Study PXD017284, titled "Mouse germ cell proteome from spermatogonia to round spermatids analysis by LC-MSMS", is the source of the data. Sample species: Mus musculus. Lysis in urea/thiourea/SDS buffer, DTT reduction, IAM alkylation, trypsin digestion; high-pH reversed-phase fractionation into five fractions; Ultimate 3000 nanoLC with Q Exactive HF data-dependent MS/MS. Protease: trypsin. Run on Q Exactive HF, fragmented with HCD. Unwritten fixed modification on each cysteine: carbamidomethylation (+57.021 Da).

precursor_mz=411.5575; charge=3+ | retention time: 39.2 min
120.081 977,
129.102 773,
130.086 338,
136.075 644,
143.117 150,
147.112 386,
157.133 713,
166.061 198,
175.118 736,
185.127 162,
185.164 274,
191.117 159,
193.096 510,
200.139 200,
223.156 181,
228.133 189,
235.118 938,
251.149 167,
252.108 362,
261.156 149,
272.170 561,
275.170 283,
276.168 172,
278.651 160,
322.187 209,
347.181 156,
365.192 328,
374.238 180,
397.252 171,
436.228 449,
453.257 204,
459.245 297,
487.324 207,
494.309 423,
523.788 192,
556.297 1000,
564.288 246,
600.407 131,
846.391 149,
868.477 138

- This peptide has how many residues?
  The peptide is 10 residues long.

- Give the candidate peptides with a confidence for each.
  #1 HNLAQLPHFR (prob. 0.99)

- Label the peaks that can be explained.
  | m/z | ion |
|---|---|
| 120.081 | F immonium |
| 175.118 | y1 |
| 252.108 | b2 |
| 278.651 | y4^2 |
| 322.187 | y2 |
| 347.181 | b3-H2O |
| 365.192 | b3 |
| 436.228 | b4 |
| 459.245 | y3 |
| 556.297 | y4 |
| 564.288 | b5 |
| 868.477 | y7 |

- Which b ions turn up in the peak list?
  b2, b3, b4 and b5.

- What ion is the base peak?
  For m/z 556.297, the assignment is y4: the last 4 residues (PHFR), charge 1+.

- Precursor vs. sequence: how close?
  The mass error is -5.5 ppm, as the calculated m/z is 411.5598.